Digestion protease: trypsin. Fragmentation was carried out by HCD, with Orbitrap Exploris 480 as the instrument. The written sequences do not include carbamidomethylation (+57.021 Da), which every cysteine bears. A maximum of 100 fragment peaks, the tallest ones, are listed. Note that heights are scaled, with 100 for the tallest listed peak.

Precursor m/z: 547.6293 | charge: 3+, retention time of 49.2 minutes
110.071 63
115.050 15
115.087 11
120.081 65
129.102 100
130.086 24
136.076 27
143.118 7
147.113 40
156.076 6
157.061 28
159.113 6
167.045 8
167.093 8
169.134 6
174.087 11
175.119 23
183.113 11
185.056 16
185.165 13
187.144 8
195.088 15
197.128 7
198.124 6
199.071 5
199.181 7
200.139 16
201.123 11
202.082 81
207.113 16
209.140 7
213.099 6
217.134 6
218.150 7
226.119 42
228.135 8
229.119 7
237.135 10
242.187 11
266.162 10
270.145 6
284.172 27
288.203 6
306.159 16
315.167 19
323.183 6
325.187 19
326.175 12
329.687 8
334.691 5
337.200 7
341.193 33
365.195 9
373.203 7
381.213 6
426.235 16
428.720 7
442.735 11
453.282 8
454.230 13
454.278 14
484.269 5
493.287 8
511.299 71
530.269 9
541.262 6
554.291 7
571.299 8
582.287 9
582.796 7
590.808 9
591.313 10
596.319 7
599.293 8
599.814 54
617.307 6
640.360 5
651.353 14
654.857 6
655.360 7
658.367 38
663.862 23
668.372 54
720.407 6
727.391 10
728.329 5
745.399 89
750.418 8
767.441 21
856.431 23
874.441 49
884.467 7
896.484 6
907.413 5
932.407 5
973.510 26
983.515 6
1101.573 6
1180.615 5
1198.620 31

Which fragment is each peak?
immonium H 110.07
immonium F 120.08
y(1)-H2O 129.10
y(1)-NH3 130.09
y(1) 147.11
int. GH-CO 167.09
a(2) 174.09
b(2)-NH3 185.06
int. GH 195.09
int. PQ-CO 198.12
int. NL-CO 200.14
int. VE-CO 201.12
b(2) 202.08
int. PQ 226.12
int. NL 228.14
int. VE 229.12
int. LK 242.19
y(2)-H2O 266.16
y(2) 284.17
b(3) 315.17
y(3)-H2O 323.18
int. PQV 325.19
b(6)-NH3++ 326.18
y(6)++ 329.69
b(6)++ 334.69
y(3) 341.19
int. GLGH 365.20
y(7)++ 373.20
b(4)-NH3 426.24
y(8)-H2O++ 428.72
int. NLKP 453.28
int. PQVE 454.23
y(4) 454.28
y(5) 511.30
int. PQVES 541.26
y(11)-H2O++ 590.81
y(11)-H2O++ M+1 591.31
y(11)++ 599.81
y(12)-H2O++ 654.86
y(12)-H2O++ M+1 655.36
y(6) 658.37
y(12)++ 663.86
b(6) 668.37
y(13)++ 720.41
y(7)-H2O 727.39
y(7) 745.40
b(7)-NH3 750.42
b(7) 767.44
y(8)-H2O 856.43
y(8) 874.44
b(8) 896.48
y(9) 973.51
b(9) 983.52
y(10) 1101.57
y(11)-H2O 1180.62
y(11) 1198.62

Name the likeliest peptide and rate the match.
SNLKPQVESFGLGHK (confidence 0.99)

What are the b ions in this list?
b2, b3, b6, b7, b8 and b9.

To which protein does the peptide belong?
Pyruvate carboxylase (GQ588_04750, A0A857DFD8), residues 836 to 850.